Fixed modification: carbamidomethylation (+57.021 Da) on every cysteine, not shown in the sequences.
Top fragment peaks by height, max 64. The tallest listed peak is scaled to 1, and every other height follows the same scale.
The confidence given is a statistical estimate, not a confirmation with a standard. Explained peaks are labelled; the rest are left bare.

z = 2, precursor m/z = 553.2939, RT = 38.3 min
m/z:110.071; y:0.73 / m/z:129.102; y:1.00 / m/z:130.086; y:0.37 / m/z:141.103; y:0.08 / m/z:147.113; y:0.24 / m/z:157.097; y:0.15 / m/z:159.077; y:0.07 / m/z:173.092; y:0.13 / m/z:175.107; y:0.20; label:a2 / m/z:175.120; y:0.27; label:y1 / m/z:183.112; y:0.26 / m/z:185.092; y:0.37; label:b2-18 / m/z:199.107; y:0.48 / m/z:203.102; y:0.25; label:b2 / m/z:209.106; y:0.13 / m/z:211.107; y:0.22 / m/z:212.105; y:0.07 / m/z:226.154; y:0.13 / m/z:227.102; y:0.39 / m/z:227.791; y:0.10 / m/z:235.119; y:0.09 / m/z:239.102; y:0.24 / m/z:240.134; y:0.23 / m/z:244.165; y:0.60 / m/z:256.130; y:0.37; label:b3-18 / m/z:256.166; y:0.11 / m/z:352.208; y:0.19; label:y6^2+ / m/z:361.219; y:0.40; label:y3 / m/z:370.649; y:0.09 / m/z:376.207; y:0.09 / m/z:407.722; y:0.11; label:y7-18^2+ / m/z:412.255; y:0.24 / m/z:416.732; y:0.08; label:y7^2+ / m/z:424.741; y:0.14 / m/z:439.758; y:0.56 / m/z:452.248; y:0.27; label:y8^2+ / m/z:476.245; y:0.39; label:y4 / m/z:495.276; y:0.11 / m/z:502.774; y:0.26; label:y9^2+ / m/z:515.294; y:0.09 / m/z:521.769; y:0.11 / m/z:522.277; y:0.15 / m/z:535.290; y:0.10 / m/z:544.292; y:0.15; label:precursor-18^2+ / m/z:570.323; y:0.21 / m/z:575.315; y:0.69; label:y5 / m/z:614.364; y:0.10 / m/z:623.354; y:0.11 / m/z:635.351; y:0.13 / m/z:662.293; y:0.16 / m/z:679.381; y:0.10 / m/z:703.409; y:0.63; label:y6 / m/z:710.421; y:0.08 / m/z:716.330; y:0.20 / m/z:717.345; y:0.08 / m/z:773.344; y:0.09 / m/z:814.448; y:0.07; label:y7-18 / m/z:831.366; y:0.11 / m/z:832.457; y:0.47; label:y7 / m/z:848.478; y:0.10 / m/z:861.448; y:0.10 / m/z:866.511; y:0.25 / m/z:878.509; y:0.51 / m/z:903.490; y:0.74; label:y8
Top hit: TTAEKVDSVR
Reliability: 99%
Other contenders: nothing close
Mods: none
Elemental formula: C45H80N14O18
Calculated monoisotopic mass: 1104.5775 Da
Backbone bonds with an ion: 8 of 9
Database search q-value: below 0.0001
Protein: Paired amphipathic helix protein Sin3a (Sin3a, Q60520)
Residues: 392-401
Protein's organism: Mus musculus
Residues the ladder does not order: S8-V9

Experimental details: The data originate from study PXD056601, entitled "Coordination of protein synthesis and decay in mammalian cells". The specimen is from Mus musculus. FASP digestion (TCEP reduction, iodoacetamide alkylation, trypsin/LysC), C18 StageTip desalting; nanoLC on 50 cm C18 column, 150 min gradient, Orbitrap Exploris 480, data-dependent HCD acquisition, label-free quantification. The proteins had been digested by trypsin. Setup: Orbitrap Exploris 480, HCD.